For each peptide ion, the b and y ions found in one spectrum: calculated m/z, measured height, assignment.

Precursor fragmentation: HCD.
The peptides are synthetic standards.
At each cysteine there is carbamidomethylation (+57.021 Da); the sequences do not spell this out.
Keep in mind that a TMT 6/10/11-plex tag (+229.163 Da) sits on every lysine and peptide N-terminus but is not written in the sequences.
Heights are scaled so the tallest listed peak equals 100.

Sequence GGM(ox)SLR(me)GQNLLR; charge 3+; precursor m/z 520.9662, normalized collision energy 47
175.119 100 y1
287.192 18 b1
288.203 9 y2
344.213 49 b2
401.287 7 y3
435.767 3 y7 2+
491.249 17 b3
492.309 37 y8 2+
515.330 11 y4
523.784 4 b8 2+
535.825 20 y9 2+
578.281 6 b4
580.806 6 b9 2+
609.343 2 y10 2+
643.389 7 y5
691.365 2 b5
700.410 40 y6

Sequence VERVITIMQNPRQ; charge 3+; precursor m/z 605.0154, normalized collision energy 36
147.076 100 y1
307.695 39 b3 2+
329.239 9 b1
357.229 6 b4 2+
400.230 21 y3
458.281 12 b2
464.295 12 b6 2+
514.273 17 y4
520.837 20 b7 2+
586.357 37 b8 2+
642.332 29 y5
650.386 42 b9 2+
707.408 65 b10 2+
713.451 7 b4
773.372 45 y6
886.456 19 y7
987.504 21 y8
1100.588 8 y9
1171.707 6 b8
1199.656 8 y10

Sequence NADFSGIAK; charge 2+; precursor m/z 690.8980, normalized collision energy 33
344.213 37 b1
376.276 43 y1
415.250 22 b2
447.313 40 y2
530.277 100 b3
560.397 8 y3
617.418 23 y4
677.346 20 b4
704.450 28 y5
764.378 14 b5
821.399 13 b6
851.519 46 y6
934.483 17 b7
966.546 12 y7
1005.520 12 b8
1037.583 11 y8

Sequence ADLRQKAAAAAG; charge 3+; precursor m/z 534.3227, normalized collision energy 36
147.076 7 y2
218.114 1 y3
301.207 5 b1
343.213 3 b4 2+
416.234 97 b2
529.318 5 b3
536.825 1 y9 2+
593.367 100 y10 2+
650.880 3 y11 2+
656.909 1 b8 2+
685.419 4 b4
692.427 3 b9 2+
727.946 3 b10 2+

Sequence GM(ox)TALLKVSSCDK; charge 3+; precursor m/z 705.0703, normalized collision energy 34
287.192 11 b1
376.276 100 y1
595.373 22 b7 2+
641.365 22 y7 2+
644.907 22 b8 2+
697.908 11 y8 2+
738.365 11 y4
789.968 89 y10 2+
825.397 33 y5
832.480 11 b6
840.492 22 y11 2+
869.468 11 b12 2+
924.466 22 y6

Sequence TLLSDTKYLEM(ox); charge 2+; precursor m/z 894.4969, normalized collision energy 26
331.218 14 b1
444.302 14 b2
557.386 21 b3
609.379 14 b7 2+
690.911 21 b8 2+
747.453 43 b9 2+
759.445 36 b5
811.974 100 b10 2+
1029.549 21 y6
1231.608 14 y8

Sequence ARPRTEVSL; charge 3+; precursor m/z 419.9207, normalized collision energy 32
132.102 93 y1
219.134 77 y2
229.158 42 b2 2+
301.207 5 b1
355.735 7 b4 2+
406.259 9 b5 2+
470.780 100 b6 2+
520.314 35 b7 2+
563.830 44 b8 2+
801.446 19 y7

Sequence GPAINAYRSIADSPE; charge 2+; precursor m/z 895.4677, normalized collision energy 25
245.113 8 y2
287.192 4 b1
332.145 3 y3
455.282 1 b3
536.809 2 b8 2+
568.366 3 b4
580.325 1 b9 2+
636.867 2 b10 2+
672.385 3 b11 2+
729.899 100 b12 2+
753.446 1 b6
773.415 15 b13 2+
821.941 3 b14 2+
874.427 2 y8
1222.570 1 y11

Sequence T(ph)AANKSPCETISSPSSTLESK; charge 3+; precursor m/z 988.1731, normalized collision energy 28
376.276 25 y1
411.184 37 b1
463.308 40 y2
482.221 10 b2
512.783 19 b5 2+
539.303 28 y8 2+
553.258 7 b3
556.299 19 b6 2+
582.819 7 y9 2+
592.350 26 y3
684.841 12 b8 2+
705.434 16 y4
749.362 30 b9 2+
799.886 18 b10 2+
806.482 14 y5
856.428 37 b11 2+
893.514 18 y6
899.944 18 b12 2+
926.464 21 y15 2+
980.546 17 y7
1077.599 100 y8
1111.591 7 b6
1148.609 10 y17 2+
1164.631 31 y9
1241.149 9 y19 2+
1251.663 67 y10
1276.667 25 y20 2+
1364.747 12 y11
1465.795 10 y12

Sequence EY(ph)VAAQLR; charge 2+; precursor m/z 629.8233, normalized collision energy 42
175.119 100 y1
288.203 21 y2
359.213 35 b1
416.262 14 y3
487.299 13 y4
558.336 14 y5
602.242 30 b2
657.404 9 y6
701.311 34 b3
772.348 50 b4
843.385 27 b5
900.434 7 y7
971.444 11 b6

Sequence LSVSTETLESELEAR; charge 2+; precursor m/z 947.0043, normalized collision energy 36
175.119 60 y1
246.156 100 y2
343.254 95 b1
375.199 10 y3
430.286 88 b2
488.283 39 y4
529.355 49 b3
616.387 29 b4
704.357 56 y6
717.434 19 b5
833.400 13 y7
846.477 42 b6
1047.532 37 y9
1060.609 25 b8
1176.574 24 y10
1189.651 38 b9
1276.683 12 b10
1277.622 28 y11
1364.654 70 y12
1405.726 22 b11
1463.722 27 y13
1518.810 9 b12
1550.754 91 y14
1647.853 19 b13
1718.890 15 b14